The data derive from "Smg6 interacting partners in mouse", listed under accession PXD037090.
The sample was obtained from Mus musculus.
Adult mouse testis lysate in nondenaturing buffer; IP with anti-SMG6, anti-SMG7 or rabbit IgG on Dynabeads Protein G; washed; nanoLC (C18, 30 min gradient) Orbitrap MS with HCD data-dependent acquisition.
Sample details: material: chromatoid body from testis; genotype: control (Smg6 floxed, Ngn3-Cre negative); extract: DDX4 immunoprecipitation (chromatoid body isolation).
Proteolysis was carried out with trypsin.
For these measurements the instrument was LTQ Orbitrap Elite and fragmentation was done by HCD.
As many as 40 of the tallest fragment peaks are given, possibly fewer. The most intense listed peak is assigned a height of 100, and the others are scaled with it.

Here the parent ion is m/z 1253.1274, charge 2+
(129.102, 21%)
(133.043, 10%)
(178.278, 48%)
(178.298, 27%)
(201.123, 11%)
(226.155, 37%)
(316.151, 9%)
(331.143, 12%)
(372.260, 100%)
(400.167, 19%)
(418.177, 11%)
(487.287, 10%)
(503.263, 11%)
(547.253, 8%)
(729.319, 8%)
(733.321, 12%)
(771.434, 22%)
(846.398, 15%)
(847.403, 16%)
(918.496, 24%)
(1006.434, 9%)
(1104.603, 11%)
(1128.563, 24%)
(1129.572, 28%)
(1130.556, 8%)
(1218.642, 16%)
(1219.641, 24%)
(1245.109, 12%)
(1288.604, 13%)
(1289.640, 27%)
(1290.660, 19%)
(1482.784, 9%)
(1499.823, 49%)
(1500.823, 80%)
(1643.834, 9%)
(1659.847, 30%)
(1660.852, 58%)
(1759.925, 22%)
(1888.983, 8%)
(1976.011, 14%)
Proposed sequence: IGC(cam)SLSEVC(cam)PLANSVFGNLDPKK, probability 90%
Monoisotopic mass: 2504.2403 Da | Explained intensity: 60% | Cleavages seen: 10 of 22 | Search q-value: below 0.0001 | Protein: Serine/threonine-protein kinase 31 (Stk31, Q99MW1) | Position in protein: 61-83 | Species: Mus musculus | Neutral mass: 2504.240 Da
Fragment annotation: 372.260 -> y(3); 487.287 -> y(4); 771.434 -> y(7); 918.496 -> y(8); 1104.603 -> y(10); 1218.642 -> y(11); 1499.823 -> y(14); 1659.847 -> y(15); 331.143 -> b(3); 418.177 -> b(4); 846.398 -> b(8); 1006.434 -> b(9); 129.102 -> y(1)-18; 1482.784 -> y(14)-17; 400.167 -> b(4)-18; 729.319 -> b(7)-18; 316.151 -> internal SEV; 133.043 -> immonium C(cam); 847.403 -> b(8) isotope; 1500.823 -> y(14) isotope; 1660.852 -> y(15) isotope